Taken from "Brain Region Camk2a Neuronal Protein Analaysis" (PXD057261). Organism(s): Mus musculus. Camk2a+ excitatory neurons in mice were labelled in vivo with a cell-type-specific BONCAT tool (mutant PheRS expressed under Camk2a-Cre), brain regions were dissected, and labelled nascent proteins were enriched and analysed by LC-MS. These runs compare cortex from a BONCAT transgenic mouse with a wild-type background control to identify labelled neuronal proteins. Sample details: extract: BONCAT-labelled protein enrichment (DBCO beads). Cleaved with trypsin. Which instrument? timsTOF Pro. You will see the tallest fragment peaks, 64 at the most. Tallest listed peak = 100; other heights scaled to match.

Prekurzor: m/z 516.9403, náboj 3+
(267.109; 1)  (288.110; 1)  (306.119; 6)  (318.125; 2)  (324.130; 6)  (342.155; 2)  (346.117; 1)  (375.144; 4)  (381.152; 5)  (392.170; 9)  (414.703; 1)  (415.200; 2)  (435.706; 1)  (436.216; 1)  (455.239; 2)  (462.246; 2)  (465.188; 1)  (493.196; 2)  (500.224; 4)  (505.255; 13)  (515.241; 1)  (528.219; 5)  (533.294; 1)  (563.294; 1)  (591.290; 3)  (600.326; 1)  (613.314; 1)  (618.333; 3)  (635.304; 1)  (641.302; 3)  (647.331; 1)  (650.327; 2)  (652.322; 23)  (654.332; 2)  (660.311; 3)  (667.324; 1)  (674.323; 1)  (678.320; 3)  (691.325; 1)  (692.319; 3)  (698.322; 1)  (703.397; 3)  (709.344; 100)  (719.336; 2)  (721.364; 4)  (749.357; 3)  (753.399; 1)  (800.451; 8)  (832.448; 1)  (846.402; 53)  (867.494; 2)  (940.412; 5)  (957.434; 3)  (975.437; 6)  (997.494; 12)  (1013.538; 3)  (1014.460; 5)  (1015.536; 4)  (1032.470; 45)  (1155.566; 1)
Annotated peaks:
533.294 y4
703.397 y6 +GI
800.451 y7 +P
462.246 b4
591.290 b5 +E
678.320 b6 +S
749.357 b7 +A
846.402 b8 +P
660.311 b6-H2O
414.703 b8-H2O++
415.200 b8-NH3++
563.294 a5
650.327 a6
721.364 a7
Best hit: RGTFESAPGIKEEK (prob. 90%)
Calculated monoisotopic mass: 1547.7944 Da
Mass error: +3.0 ppm
Explained intensity: 23%
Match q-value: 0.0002
Species: Mus musculus
Likely also present: GEHGFIGC[Carbamidomethyl]R (2+, m/z 516.74): b3 324.130, b4 381.152, y3 392.170, y4 505.255, b5 528.219, b6 641.302, y5 652.322, b7 698.322, y6 709.344